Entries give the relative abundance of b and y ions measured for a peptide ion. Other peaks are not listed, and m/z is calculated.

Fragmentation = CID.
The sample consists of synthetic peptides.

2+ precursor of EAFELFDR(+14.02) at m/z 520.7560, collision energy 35
1. 451.230:100 "y3"
2. 564.314:57 "y4"
3. 477.198:42 "b4"
4. 304.162:36 "y2"
5. 420.716:22 "y6^2"
6. 693.357:21 "y5"
7. 189.135:15 "y1"
8. 840.425:15 "y6"
9. 590.282:10 "b5"
10. 348.155:6 "b3"
11. 456.235:6 "y7^2"
12. 852.377:6 "b7"
13. 737.350:4 "b6"
14. 201.087:3 "b2"
15. 347.182:3 "y5^2"

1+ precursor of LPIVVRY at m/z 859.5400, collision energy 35
1. 678.466:100 "b6"
2. 423.297:24 "b4"
3. 522.365:24 "b5"
4. 324.228:13 "b3"
5. 338.182:10 "y2"
6. 536.319:10 "y4"
7. 746.456:7 "y6"
8. 437.251:6 "y3"
9. 649.403:5 "y5"

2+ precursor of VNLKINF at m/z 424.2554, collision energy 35
1. 634.392:100 "y5"
2. 214.119:44 "b2"
3. 682.425:30 "b6"
4. 521.308:28 "y4"
5. 166.086:24 "y1"
6. 327.203:24 "b3"
7. 748.435:23 "y6"
8. 393.213:15 "y3"
9. 280.129:6 "y2"
10. 341.716:4 "b6^2"
11. 374.721:3 "y6^2"
12. 568.382:3 "b5"
13. 455.298:2 "b4"

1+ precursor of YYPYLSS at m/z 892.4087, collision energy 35
1. 566.282:100 "y5"
2. 700.334:67 "b5"
3. 787.366:48 "b6"
4. 587.250:8 "b4"
5. 424.187:2 "b3"
6. 729.345:2 "y6"
7. 306.166:1 "y3"
8. 327.134:1 "b2"

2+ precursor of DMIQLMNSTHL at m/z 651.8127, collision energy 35
1. 586.265:100 "b10^2"
2. 702.324:54 "y6"
3. 815.408:49 "y7"
4. 571.283:48 "y5"
5. 943.467:48 "y8"
6. 601.301:47 "b5"
7. 732.342:33 "b6"
8. 528.779:32 "y9^2"
9. 594.299:23 "y10^2"
10. 457.241:21 "y4"
11. 846.385:20 "b7"
12. 247.075:18 "b2"
13. 360.159:18 "b3"
14. 488.217:14 "b4"
15. 269.161:13 "y2"
16. 1056.551:11 "y9"
17. 370.208:7 "y3"
18. 408.208:7 "y7^2"
19. 472.237:7 "y8^2"
20. 1034.464:7 "b9"
21. 1171.523:7 "b10"
22. 933.417:6 "b8"
23. 286.145:5 "y5^2"

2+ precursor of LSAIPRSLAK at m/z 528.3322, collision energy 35
1. 671.420:100 "y6"
2. 471.790:31 "y9^2"
3. 428.274:22 "y8^2"
4. 909.552:18 "b9"
5. 855.541:15 "y8"
6. 272.160:12 "b3"
7. 392.756:12 "y7^2"
8. 784.504:10 "y7"
9. 838.515:7 "b8"
10. 336.214:6 "y6^2"
11. 385.245:5 "b4"
12. 942.573:5 "y9"
13. 201.123:4 "b2"
14. 218.150:3 "y2"
15. 418.266:2 "y4"
16. 574.367:2 "y5"
17. 638.398:2 "b6"
18. 455.279:1 "b9^2"
19. 482.297:1 "b5"
20. 725.430:1 "b7"

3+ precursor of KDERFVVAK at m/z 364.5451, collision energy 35
1. 482.267:100 "y8^2"
2. 424.753:81 "y7^2"
3. 473.261:9 "b8^2"
4. 147.113:6 "y1"
5. 244.129:6 "b2"
6. 437.743:4 "b7^2"
7. 317.218:3 "y3"
8. 218.150:2 "y2"
9. 388.208:2 "b6^2"
10. 416.287:2 "y4"
11. 208.647:1 "y4^2"
12. 360.232:1 "y6^2"
13. 563.355:1 "y5"

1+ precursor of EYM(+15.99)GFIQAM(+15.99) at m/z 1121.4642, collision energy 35
1. 956.418:100 "b8"
2. 885.381:61 "b7"
3. 757.323:57 "b6"
4. 478.233:30 "y4"
5. 829.358:28 "y7"
6. 365.149:19 "y3"
7. 644.238:18 "b5"
8. 682.323:16 "y6"
9. 625.301:5 "y5"
10. 440.149:1 "b3"

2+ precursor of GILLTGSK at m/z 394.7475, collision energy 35
1. 618.382:100 "y6"
2. 505.298:34 "y5"
3. 171.113:28 "b2"
4. 284.197:24 "b3"
5. 309.695:17 "y6^2"
6. 291.166:8 "y3"
7. 498.329:6 "b5"
8. 234.145:2 "y2"
9. 147.113:1 "y1"

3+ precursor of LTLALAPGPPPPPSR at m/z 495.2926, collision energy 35
1. 486.767:100 "y10^2"
2. 451.248:42 "y9^2"
3. 512.344:27 "b5"
4. 635.369:20 "y13^2"
5. 374.211:17 "y7^2"
6. 583.381:16 "b6"
7. 650.362:11 "y6"
8. 553.309:10 "y5"
9. 737.456:10 "b8"
10. 456.257:8 "y4"
11. 543.309:8 "y11^2"
12. 325.685:7 "y6^2"
13. 578.827:7 "y12^2"
14. 215.139:5 "b2"
15. 399.260:5 "b4"
16. 834.508:3 "b9"
17. 277.158:2 "y5^2"
18. 685.893:2 "y14^2"
19. 228.632:1 "y4^2"
20. 402.722:1 "y8^2"
21. 747.415:1 "y7"

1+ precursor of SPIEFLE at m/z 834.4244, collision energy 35
1. 687.371:100 "b6"
2. 574.287:55 "b5"
3. 427.219:23 "b4"
4. 537.255:7 "y4"
5. 298.176:5 "b3"
6. 408.213:2 "y3"
7. 650.340:2 "y5"
8. 261.145:1 "y2"

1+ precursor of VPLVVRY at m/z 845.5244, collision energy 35
1. 664.450:100 "b6"
2. 409.281:46 "b4"
3. 310.213:40 "b3"
4. 508.349:28 "b5"
5. 338.182:8 "y2"
6. 649.403:7 "y5"
7. 437.251:6 "y3"
8. 536.319:5 "y4"
9. 746.456:5 "y6"

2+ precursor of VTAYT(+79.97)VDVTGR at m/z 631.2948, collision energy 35
1. 547.283:100 "y5"
2. 531.237:41 "y9^2"
3. 333.188:29 "y3"
4. 432.257:21 "y4"
5. 646.352:21 "y6"
6. 827.366:21 "y7"
7. 1061.466:20 "y9"
8. 990.429:19 "y8"
9. 616.238:9 "b5"
10. 232.140:7 "y2"
11. 201.123:6 "b2"
12. 495.718:6 "y8^2"
13. 715.306:6 "b6"
14. 435.224:5 "b4"
15. 929.402:5 "b8"
16. 830.333:4 "b7"
17. 272.160:3 "b3"
18. 1087.471:2 "b10"
19. 323.680:1 "y6^2"
20. 414.187:1 "y7^2"
21. 1030.449:1 "b9"

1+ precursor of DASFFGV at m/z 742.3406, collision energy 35
1. 568.240:100 "b5"
2. 625.262:51 "b6"
3. 421.172:15 "b4"
4. 556.277:12 "y5"
5. 469.245:11 "y4"
6. 322.176:8 "y3"
7. 274.103:3 "b3"